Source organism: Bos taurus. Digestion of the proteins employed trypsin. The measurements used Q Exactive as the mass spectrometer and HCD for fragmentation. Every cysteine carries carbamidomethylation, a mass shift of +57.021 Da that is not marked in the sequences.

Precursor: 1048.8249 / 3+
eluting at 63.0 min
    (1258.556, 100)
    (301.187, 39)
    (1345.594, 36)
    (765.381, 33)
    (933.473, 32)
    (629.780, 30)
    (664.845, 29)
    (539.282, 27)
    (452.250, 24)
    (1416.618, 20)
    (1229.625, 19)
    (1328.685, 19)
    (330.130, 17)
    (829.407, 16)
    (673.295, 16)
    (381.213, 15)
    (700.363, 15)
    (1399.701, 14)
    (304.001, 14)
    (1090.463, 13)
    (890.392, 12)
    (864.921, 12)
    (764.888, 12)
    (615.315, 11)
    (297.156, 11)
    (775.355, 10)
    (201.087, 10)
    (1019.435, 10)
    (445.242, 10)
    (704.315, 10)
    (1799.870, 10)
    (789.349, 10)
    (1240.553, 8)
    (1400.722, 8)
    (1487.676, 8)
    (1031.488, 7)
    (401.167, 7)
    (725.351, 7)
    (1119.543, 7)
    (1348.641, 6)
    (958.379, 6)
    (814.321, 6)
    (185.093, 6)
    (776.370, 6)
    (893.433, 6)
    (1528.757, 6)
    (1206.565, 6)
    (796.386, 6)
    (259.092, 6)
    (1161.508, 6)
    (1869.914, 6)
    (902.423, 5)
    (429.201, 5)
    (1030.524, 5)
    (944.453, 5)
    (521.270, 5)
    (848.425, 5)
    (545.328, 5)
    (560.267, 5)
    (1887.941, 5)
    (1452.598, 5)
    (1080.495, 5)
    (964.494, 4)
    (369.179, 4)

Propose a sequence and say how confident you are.
1. SPPVASPEPAPAQVAEEAASPAAEDAGSDGSPGK	95%
2. PSPVASPEPAPAQVAEEAASPAAEDAGSDGSPGK	5%

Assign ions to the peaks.
185.093 is b2; 201.087 is int AE; 259.092 is int EE; 297.156 is int PAQ; 301.187 is y3; 330.130 is int AEE; 369.179 is int PAAE; 381.213 is b4; 401.167 is int AEEA; 429.201 is int VAEE; 445.242 is y5; 452.250 is b5; 521.270 is b6-18; 539.282 is b6; 560.267 is y6; 629.780 is y14^2; 673.295 is y15^2; 704.315 is y8; 765.381 is b8; 775.355 is y9; 890.392 is y10; 933.473 is b10; 1019.435 is y11; 1030.524 is b11; 1090.463 is y12; 1161.508 is y13; 1229.625 is b13; 1240.553 is y14-18; 1258.556 is y14; 1328.685 is b14; 1345.594 is y15; 1399.701 is b15; 1416.618 is y16; 1487.676 is y17; 1528.757 is b16; 1799.870 is b19; 1869.914 is b20-17

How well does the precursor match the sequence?
Calculation gives m/z 1048.8250, hence an error of -0.1 ppm.